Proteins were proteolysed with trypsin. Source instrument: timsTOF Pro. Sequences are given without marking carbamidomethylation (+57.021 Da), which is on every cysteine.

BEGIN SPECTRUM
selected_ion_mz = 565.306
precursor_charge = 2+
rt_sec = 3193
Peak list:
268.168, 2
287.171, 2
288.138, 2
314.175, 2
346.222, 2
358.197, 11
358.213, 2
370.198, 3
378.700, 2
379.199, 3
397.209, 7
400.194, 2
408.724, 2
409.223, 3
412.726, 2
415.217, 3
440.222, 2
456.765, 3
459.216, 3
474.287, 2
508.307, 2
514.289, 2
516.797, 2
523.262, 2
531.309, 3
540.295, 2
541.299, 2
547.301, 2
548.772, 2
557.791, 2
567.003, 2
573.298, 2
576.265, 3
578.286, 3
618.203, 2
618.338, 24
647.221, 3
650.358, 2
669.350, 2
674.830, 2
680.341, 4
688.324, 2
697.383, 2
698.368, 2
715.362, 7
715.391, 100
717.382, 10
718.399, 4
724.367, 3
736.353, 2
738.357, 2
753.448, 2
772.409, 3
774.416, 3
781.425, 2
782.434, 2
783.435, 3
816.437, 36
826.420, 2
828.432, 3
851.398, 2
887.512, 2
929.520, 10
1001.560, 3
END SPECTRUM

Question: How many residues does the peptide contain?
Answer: 10 amino acid residues.

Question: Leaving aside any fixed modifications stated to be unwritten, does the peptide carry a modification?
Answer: Nope.

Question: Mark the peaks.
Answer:
715.39: y6+
816.44: y7+
618.34: y5+
358.20: y6++
929.52: y8+
397.21: b4-H2O+
415.22: b4+
531.31: y4+
314.18: b3+
408.72: y7++
474.29: y3+
697.38: y6-H2O+
698.37: y6-NH3+

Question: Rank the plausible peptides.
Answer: EALTPSGWLR (confidence 0.99)

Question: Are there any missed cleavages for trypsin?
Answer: Missed cleavages: none.

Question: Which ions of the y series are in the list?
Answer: y3, y4, y5, y6, y7 and y8.

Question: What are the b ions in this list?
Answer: b3 and b4.